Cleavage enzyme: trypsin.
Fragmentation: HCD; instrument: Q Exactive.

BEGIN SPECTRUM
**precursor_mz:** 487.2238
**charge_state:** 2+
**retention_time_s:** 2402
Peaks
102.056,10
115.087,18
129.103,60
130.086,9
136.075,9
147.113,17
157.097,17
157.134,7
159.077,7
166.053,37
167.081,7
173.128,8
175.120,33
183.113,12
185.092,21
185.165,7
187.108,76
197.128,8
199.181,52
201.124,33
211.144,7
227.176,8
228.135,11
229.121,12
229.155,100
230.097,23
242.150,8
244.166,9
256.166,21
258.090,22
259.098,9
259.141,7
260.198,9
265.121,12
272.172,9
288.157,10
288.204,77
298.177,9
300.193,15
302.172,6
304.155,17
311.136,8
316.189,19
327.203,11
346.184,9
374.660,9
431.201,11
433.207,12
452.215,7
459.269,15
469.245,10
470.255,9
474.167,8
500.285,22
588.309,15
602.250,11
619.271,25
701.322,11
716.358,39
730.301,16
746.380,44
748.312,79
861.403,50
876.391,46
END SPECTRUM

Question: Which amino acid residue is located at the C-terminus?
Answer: R, that is, arginine.

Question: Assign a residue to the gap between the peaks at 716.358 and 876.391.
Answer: For a gap of 160.033, the match is cysteine (C) with carbamidomethylation, with residue mass 160.031.

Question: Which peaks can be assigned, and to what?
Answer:
ion	m/z
y1 +R	175.120
y2 +L	288.204
y4 +PD	500.285
y6 +SE	716.358
y7 +C(cam)	876.391
b2 +PC(cam)	258.090
b4 +SE	474.167
a2	230.097
imm(E)	102.056

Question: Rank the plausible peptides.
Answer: {"PC(cam)SEPDLR": "95%"}

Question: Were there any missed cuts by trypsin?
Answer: Count: 0.

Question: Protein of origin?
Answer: Transmembrane protein 259 (TMEM259, A0A8V1AGP7, Gallus gallus), residues 710 to 717.